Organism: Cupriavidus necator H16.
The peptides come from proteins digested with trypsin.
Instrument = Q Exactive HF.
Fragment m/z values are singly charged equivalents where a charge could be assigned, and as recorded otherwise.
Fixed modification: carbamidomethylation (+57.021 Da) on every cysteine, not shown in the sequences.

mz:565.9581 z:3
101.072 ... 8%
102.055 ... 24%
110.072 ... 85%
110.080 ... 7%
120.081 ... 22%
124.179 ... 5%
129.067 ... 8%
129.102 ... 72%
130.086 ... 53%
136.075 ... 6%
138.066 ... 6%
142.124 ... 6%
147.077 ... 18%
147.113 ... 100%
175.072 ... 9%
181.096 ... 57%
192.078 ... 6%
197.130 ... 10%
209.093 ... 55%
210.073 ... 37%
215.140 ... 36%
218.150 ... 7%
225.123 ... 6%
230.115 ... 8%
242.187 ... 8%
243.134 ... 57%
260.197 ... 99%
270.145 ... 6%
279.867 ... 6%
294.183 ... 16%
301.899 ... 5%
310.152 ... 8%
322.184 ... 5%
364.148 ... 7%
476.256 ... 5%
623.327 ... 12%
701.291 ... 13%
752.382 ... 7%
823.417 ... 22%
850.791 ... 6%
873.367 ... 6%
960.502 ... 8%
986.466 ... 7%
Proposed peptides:
1) (pyro)-QPLELTAHAETFDIK, good, 90%
Modifications: cyclisation to pyroglutamate on the N-terminus
Calculated monoisotopic mass: 1694.8516 Da
Mass error: +0.5 ppm
Matched intensity: 79%
Source protein: Small ribosomal subunit protein uS9 (rpsI, Q0KED8)
Residues: 50-64
Observed mass: 1694.852 Da
What each peak is:
- 147.113: y1
- 260.197: y2
- 752.382: y6
- 823.417: y7
- 209.093: b2
- 129.102: y1-H2O
- 130.086: y1-NH3
- 242.187: y2-H2O
- 181.096: a2
- 294.183: a3
- 197.130: internal LT-H2O
- 215.140: internal LT
- 225.123: internal LE-H2O
- 243.134: internal LE
- 310.152: internal TAH
- 364.148: internal TFD
- 101.072: imm(Q)
- 102.055: imm(E)
- 110.072: imm(H)
- 120.081: imm(F)